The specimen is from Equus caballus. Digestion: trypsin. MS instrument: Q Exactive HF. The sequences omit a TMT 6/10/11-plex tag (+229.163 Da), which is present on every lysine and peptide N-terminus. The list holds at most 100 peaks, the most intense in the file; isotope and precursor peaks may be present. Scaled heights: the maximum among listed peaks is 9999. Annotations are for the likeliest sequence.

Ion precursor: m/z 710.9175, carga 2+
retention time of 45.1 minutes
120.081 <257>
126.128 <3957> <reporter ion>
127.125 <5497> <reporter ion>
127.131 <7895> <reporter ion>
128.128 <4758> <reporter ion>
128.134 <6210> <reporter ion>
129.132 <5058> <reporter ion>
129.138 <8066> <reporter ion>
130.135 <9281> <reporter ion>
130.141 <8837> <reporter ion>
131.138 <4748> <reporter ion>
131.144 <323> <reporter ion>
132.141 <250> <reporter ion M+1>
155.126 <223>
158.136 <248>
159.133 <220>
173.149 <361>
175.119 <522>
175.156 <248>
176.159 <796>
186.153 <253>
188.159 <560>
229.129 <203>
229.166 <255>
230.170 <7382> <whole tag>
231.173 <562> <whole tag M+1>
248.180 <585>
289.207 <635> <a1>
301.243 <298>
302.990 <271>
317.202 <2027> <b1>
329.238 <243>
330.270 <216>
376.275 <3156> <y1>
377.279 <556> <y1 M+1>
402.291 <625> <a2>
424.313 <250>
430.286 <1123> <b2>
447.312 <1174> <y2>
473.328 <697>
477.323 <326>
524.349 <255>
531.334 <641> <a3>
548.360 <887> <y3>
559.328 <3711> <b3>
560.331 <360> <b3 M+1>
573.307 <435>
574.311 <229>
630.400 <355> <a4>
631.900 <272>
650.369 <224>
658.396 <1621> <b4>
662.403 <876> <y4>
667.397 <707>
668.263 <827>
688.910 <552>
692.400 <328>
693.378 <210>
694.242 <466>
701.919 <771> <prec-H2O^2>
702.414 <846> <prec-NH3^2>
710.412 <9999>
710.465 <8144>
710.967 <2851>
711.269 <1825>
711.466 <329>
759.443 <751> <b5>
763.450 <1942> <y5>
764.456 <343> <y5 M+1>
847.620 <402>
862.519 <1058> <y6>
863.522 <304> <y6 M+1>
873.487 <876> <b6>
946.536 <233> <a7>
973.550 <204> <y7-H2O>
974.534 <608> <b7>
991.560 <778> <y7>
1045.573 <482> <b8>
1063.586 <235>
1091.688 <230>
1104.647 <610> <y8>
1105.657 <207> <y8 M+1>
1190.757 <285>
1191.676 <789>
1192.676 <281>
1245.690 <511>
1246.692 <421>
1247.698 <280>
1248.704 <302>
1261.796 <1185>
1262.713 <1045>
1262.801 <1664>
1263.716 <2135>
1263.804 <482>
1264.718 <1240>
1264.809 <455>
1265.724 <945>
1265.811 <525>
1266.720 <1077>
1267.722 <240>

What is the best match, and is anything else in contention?
SLEVTNTAK (99%)

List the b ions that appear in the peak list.
b1, b2, b3, b4, b5, b6, b7 and b8.

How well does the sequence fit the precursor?
By calculation the m/z is 710.9242, which means an error of -9.5 ppm.